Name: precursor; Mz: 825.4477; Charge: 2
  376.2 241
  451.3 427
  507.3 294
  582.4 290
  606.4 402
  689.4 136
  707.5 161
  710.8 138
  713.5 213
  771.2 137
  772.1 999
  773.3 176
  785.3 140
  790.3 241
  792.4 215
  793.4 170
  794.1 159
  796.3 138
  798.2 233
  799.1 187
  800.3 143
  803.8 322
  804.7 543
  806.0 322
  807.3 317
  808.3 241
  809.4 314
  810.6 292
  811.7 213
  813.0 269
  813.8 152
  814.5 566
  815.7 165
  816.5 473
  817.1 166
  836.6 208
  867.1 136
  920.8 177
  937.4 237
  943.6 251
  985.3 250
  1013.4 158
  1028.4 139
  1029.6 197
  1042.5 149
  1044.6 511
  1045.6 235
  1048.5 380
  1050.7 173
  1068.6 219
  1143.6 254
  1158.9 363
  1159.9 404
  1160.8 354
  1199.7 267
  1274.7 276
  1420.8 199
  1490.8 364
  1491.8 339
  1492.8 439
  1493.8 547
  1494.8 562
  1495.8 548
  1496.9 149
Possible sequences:
- [TMTpro]-AMVTETMMK[TMTpro] - 0.99
Elemental formula: C58[13C]14H126N12[15N]4O20S3
Bond coverage: 8 of 8
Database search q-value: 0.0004
Species: Homo sapiens
Neutral mass: 1648.881 Da
Peak annotations:
376.2 b1
451.3 y1
507.3 b2
582.4 y2
606.4 b3
689.4 b4-18
707.5 b4
713.5 y3
814.5 y4
815.7 y4 isotope
816.5 parent-18^2+
836.6 b5
937.4 b6
943.6 y5
1044.6 y6
1045.6 y6 isotope
1068.6 b7
1143.6 y7
1199.7 b8
1274.7 y8

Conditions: The sample originates from Homo sapiens. The sample: strain: HEK293A; material: cells; extract: streptavidin pulldown of biotinylated proteins; multiplexed conditions: Galphaq(Q209L)-TurboID, Galphaq(wild type)-TurboID, TurboID-CaaX control. The peptides come from proteins digested with trypsin. MS instrument: Orbitrap Fusion | fragmentation: CID. The fragment scans are low resolution (about ±0.5 m/z).